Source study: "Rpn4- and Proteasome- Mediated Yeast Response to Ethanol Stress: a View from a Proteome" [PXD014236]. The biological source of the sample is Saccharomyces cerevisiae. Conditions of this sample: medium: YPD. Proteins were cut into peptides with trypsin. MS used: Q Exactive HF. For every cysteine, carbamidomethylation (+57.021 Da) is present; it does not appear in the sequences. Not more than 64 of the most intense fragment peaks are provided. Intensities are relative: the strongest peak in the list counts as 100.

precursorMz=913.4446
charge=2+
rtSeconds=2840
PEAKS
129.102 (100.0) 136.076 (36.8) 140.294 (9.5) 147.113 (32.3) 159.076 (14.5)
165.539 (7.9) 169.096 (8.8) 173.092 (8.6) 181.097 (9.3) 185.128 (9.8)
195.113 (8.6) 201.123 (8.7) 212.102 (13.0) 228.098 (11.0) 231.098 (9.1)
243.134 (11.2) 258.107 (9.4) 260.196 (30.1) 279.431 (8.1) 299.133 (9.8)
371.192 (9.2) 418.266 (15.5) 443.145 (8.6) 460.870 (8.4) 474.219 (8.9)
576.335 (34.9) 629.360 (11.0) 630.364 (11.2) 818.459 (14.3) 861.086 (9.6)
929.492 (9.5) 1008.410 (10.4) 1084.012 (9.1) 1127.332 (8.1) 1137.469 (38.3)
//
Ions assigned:
- 129.102: y(1)-H2O
- 136.076: imm(Y)
- 147.113: y(1)
- 159.076: SA internal
- 185.128: AL internal
- 201.123: IS internal
- 231.098: TE internal
- 243.134: EI internal
- 258.107: QE internal
- 260.196: y(2)
- 371.192: QEI internal
- 418.266: y(4)
- 474.219: b(4)
- 576.335: y(6)
- 818.459: y(8)
- 929.492: y(9)-NH3
- 1137.469: b(9)
Sequences that fit: {"KTEDNEYQEISASALK": 0.90}
PTMs: none
Elemental formula: C77H124N20O31
Calculated monoisotopic mass: 1824.8741 Da
Precursor mass error: +0.3 ppm
Intensity explained: 70%
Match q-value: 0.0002
From protein: Asparagine--tRNA ligase, cytoplasmic (DED81, P38707)
Residues: 50-65
Neutral mass: 1824.875 Da
Termini: one end was not made by the enzyme
Residues whose order the peaks leave open: K1-D4, N5-Q8, S11-A12, S13-A14